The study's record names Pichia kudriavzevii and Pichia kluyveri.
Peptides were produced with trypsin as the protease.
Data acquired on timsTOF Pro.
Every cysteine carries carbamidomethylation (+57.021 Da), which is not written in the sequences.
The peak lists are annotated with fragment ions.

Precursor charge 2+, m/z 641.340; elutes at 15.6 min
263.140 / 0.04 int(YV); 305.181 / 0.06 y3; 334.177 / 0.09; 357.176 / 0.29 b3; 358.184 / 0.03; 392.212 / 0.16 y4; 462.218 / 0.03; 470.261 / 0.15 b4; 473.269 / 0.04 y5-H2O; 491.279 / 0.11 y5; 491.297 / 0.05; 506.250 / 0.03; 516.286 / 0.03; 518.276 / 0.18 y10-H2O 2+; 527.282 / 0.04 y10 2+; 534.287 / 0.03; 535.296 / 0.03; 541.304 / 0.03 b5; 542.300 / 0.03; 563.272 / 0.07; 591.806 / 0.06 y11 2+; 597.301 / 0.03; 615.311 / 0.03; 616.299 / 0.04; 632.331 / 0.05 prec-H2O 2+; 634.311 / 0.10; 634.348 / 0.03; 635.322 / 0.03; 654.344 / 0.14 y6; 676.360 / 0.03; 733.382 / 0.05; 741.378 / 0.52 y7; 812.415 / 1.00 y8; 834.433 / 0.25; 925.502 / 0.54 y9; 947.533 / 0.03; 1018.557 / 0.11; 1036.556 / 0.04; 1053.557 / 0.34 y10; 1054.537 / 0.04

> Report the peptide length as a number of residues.
Residues: 12.

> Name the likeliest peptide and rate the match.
{"VEQIASYVSTGK": "very strong"}

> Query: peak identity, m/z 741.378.
The peak at m/z 741.378 is assigned to y7, which represents the last 7 residues (SYVSTGK), charge 1+.

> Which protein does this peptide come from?
Family 17 glucosidase (DAPK24_045580, A0AAV5R9C2, Pichia kluyveri), residues 217 to 228.